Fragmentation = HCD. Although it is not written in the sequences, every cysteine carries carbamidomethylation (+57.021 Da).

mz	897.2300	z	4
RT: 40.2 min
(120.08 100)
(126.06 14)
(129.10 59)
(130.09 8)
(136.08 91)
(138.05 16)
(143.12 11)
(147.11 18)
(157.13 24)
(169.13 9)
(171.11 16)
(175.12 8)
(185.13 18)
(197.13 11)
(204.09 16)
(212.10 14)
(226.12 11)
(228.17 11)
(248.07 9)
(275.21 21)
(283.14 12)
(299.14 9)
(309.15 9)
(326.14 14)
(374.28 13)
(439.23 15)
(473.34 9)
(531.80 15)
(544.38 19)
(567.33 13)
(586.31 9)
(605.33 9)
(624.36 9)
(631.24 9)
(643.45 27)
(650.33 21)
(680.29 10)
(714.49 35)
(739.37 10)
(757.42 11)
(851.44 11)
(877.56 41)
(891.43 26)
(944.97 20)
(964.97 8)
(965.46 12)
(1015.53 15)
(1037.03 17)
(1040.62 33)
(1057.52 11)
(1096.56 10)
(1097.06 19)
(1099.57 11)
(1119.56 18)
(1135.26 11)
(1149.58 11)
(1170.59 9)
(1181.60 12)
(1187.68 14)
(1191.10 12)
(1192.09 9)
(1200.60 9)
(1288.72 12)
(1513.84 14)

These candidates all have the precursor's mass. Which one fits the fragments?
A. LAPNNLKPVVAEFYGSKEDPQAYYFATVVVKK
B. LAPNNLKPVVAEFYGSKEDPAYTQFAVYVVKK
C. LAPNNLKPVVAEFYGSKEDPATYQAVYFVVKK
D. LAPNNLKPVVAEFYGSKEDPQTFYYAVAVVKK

Option D. Counting the matched b and y ions gives 13 for A, 11 for B, 11 for C and 19 for D.

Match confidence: very high
Peaks accounted for:
120.08 → imm(F)
129.10 → y1-H2O
130.09 → y1-NH3
136.08 → imm(Y)
143.12 → int. VA-CO
147.11 → y1
157.13 → a2
169.13 → int. PV-CO
171.11 → int. VA
185.13 → b2
197.13 → int. PV
212.10 → int. PN
226.12 → int. PQ
228.17 → int. VK
275.21 → y2
326.14 → int. PNN
374.28 → y3
439.23 → int. PNNL
473.34 → y4
544.38 → y5
567.33 → int. PNNLK
605.33 → b6-H2O
643.45 → y6
714.49 → y7
757.42 → y13^2
877.56 → y8
1015.53 → y18^2
1037.03 → b19^2
1040.62 → y9
1097.06 → y19^2
1149.58 → b21^2
1170.59 → y20^2
1187.68 → y10
1191.10 → b22-H2O^2
1288.72 → y11
1513.84 → y13